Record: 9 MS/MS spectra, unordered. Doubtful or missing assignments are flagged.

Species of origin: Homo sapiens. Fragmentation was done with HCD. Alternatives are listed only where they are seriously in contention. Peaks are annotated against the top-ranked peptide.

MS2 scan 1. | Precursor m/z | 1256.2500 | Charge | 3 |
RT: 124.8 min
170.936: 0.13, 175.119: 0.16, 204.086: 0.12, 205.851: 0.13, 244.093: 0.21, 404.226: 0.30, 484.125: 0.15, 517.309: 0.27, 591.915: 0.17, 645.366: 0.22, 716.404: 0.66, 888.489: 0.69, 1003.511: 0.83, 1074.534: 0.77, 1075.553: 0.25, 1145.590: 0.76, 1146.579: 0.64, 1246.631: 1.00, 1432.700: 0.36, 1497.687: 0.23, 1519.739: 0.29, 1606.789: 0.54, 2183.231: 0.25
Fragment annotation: y1 175.119, y3 404.226, y4 517.309, y5 645.366, y6 716.404, y8 888.489, y9 1003.511, y10 1074.534, y11 1145.590, y12 1246.631, y13 1432.700, y14 1519.739, y15 1606.789, DQ internal 244.093
Match: GYDQDAYDGKDYIALNEDLSSWTAADTAAQITQR as its M+1 isotope (confidence 85%) / another sequence or form (confidence 15%)

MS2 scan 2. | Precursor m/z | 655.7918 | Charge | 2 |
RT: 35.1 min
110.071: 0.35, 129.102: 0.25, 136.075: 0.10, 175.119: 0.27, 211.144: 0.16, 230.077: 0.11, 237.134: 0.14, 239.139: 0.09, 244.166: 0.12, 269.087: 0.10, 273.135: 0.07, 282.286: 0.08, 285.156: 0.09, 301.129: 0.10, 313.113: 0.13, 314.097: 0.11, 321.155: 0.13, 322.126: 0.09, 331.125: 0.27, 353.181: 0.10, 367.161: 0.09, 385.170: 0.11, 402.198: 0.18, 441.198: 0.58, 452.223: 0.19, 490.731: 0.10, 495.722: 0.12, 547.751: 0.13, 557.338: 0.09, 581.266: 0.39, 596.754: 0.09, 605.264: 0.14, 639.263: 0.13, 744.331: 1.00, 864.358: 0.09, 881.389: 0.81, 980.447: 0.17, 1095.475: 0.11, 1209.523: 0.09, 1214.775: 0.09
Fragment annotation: y1 175.119, y3 452.223, y4 581.266, y5 744.331, y6 881.389, y6 2+ 441.198, y7 980.447, y7 2+ 490.731, y8 2+ 547.751, y9 1209.523, y9 2+ 605.264, b3 331.125, y2-NH3 321.155, y6-NH3 864.358, y9-NH3 2+ 596.754, b3-H2O 313.113, b3-NH3 314.097, N(deam)N internal 230.077, VH internal 237.134, HY-CO internal 273.135, HY internal 301.129, immonium H 110.071, immonium Y 136.075
Match: TN(deam)NVHYENYR (confidence 75%) / TNN(deam)VHYENYR (confidence 25%)
The doubt is over which residue is modified.

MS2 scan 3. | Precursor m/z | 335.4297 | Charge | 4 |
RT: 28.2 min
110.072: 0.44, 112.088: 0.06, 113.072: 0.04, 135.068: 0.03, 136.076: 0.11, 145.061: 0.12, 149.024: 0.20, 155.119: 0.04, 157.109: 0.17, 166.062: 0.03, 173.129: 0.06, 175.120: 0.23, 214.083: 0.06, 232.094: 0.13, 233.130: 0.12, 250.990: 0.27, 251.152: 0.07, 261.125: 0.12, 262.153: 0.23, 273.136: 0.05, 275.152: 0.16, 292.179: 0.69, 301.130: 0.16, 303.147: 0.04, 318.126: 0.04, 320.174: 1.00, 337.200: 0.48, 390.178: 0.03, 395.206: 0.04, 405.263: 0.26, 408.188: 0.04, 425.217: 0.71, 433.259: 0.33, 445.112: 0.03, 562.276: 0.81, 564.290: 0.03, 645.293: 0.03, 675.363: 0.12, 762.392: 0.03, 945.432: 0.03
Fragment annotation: y1 175.120, y2 262.153, y3 425.217, y4 562.276, y5 675.363, y6 762.392, b2 320.174, b3 433.259, y1-H2O 157.109, y3-NH3 408.188, b2-NH3 303.147, a2 292.179, a3 405.263, SG internal 145.061, SGS-H2O internal 214.083, SGS internal 232.094, IH internal 251.152, HY-CO internal 273.136, HY internal 301.130, GSIH internal 395.206, immonium H 110.072, immonium R-NH3 112.088, immonium Y 136.076
Match: RYISGSIHYSR (confidence 99%)

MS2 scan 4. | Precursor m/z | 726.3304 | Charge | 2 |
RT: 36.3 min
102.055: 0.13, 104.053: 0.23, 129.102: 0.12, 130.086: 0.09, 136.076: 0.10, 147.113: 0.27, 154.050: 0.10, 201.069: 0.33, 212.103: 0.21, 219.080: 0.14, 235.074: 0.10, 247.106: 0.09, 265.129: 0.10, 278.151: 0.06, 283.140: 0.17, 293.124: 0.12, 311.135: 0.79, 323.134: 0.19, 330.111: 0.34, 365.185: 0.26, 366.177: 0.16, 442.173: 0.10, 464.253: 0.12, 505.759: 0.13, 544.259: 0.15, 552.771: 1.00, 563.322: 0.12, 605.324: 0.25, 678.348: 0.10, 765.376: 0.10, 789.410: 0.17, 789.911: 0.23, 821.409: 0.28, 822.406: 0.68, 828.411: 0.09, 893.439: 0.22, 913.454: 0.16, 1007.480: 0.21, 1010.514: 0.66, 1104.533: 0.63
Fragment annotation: y1 147.113, y2 278.151, y3 365.185, y4 464.253, y5 563.322, y6 678.348, y7 765.376, y8 822.406, y9 893.439, y10 1007.480, y11 1104.533, y11 2+ 552.771, b2 219.080, y1-H2O 129.102, y1-NH3 130.086, y11-NH3 2+ 544.259, b2-H2O 201.069, b3-H2O 330.111, PN internal 212.103, PNA internal 283.140, immonium E 102.055, immonium M 104.053
Match: MSEPNAGSDVVSMK (confidence 99%)

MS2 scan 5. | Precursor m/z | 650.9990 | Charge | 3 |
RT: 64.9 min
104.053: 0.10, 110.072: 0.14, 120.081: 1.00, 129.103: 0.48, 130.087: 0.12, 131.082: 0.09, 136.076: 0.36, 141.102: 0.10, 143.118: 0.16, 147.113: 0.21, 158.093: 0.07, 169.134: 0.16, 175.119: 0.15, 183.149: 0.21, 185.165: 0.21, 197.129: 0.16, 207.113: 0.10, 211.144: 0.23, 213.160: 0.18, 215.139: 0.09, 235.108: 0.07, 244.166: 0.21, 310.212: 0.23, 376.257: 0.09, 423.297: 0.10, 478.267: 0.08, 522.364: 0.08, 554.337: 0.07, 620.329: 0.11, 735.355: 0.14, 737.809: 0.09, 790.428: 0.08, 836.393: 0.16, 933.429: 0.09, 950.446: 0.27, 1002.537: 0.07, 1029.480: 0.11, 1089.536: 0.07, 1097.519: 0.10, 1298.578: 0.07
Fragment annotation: y1 147.113, y3 376.257, y5 620.329, y6 735.355, y7 836.393, y8 950.446, y9 1097.519, y11 1298.578, b2 197.129, b3 310.212, b5 522.364, y1-H2O 129.103, y1-NH3 130.087, y8-NH3 933.429, a2 169.134, PL-CO internal 183.149, LV-CO internal 185.165, SF-CO internal 207.113, PL internal 211.144, LV internal 213.160, SF internal 235.108, PLVL internal 423.297, PLVLM internal 554.337, immonium M 104.053, immonium F 120.081
Match: VPLVLMNSFNTDEDTKK (confidence 99%)

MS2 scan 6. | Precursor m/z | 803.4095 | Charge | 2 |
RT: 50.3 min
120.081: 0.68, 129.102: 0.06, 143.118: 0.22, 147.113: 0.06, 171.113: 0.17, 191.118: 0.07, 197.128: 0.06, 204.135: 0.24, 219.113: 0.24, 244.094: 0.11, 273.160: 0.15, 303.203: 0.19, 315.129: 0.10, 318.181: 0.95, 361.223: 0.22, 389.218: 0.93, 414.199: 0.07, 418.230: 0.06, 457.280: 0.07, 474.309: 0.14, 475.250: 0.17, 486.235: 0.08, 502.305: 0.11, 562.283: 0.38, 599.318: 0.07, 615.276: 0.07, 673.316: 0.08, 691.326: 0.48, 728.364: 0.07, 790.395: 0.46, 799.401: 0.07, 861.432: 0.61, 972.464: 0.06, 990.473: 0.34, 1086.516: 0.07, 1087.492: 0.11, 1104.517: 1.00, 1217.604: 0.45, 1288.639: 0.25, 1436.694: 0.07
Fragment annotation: y1 147.113, y2 204.135, y3 303.203, y4 418.230, y5 475.250, y6 562.283, y7 691.326, y8 790.395, y9 861.432, y10 990.473, y11 1104.517, y12 1217.604, y13 1288.639, b2 171.113, b3 318.181, b4 389.218, b5 502.305, y1-H2O 129.102, y7-H2O 673.316, y10-H2O 972.464, y11-H2O 1086.516, y11-NH3 1087.492, b6-NH3 599.318, b7-NH3 728.364, b8-NH3 799.401, a2 143.118, a4 361.223, a5 474.309, FA-CO internal 191.118, FA internal 219.113, NE internal 244.094, NEA internal 315.129, NEAV internal 414.199, immonium F 120.081
Match: GIFAINEAVESGDVGK (confidence 99%)

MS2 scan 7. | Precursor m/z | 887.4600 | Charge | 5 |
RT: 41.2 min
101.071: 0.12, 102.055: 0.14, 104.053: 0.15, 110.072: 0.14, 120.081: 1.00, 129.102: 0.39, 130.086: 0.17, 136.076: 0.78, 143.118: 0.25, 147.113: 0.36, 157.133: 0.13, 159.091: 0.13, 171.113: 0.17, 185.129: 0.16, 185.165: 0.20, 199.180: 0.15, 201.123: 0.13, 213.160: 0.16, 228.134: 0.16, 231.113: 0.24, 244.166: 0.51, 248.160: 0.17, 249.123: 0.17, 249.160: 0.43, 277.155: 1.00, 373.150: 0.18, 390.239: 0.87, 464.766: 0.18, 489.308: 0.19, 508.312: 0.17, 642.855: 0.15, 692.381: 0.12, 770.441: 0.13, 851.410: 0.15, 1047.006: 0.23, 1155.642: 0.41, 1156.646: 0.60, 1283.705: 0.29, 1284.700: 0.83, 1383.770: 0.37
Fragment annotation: y1 147.113, y2 248.160, y4 508.312, y6 770.441, y10 1155.642, y11 1283.705, y1-H2O 129.102, y1-NH3 130.086, LYL internal 390.239, LYLV internal 489.308, immonium Q 101.071, immonium E 102.055, immonium H 110.072, immonium F 120.081, immonium Y 136.076, immonium W 159.091
Match: (carb)-WPIAHQWPQGPSAVDAAFSWEEKLYLVQGTQVYVFLTK (confidence 60%) / another sequence or form (confidence 40%)

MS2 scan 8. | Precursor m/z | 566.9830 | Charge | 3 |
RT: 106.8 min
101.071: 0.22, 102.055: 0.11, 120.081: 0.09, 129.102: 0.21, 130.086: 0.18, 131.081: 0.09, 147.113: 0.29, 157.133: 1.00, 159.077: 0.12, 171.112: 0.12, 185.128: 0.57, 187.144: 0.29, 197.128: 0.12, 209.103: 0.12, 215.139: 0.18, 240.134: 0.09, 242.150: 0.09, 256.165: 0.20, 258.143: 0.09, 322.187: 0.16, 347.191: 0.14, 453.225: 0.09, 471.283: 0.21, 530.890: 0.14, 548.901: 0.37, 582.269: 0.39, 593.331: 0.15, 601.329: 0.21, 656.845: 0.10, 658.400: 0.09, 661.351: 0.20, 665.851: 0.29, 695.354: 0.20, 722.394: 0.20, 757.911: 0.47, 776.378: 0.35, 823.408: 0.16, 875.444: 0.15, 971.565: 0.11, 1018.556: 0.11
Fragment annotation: y1 147.113, y5 658.400, y8 971.565, y10 2+ 601.329, y11 2+ 665.851, y12 2+ 722.394, y13 2+ 757.911, b2 185.128, b3 256.165, y1-H2O 129.102, y1-NH3 130.086, y2-NH3 258.143, y11-H2O 2+ 656.845, a2 157.133, LQ internal 242.150, immonium Q 101.071, immonium E 102.055
Match: ALAIETEAELQRVQK (confidence 99%)

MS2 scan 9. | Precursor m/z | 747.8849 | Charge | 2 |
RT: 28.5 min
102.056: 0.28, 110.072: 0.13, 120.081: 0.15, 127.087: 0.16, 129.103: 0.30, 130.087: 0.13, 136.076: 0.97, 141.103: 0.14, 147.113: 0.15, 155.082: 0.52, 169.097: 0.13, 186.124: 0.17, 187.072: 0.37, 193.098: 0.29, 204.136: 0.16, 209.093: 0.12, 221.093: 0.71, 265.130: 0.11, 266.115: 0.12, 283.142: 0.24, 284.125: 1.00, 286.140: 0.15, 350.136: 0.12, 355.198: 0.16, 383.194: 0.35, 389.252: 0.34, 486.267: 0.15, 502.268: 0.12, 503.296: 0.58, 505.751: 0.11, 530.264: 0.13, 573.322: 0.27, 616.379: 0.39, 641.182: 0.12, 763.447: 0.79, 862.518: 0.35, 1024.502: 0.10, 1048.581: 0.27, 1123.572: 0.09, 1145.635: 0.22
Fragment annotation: y2 204.136, y4 389.252, y5 503.296, y6 616.379, y7 763.447, y8 862.518, y10 1048.581, y11 1145.635, y11 2+ 573.322, b2 221.093, b3 350.136, y2-H2O 186.124, y5-NH3 486.267, a2 193.098, PG-CO internal 127.087, PG internal 155.082, GE internal 187.072, GEP-H2O internal 266.115, GEP internal 284.125, GEV internal 286.140, PGEV internal 383.194, PGEVF internal 530.264, immonium E 102.056, immonium F 120.081, immonium Y 136.076
Match: YGEPGEVFINKGKG (confidence 99%)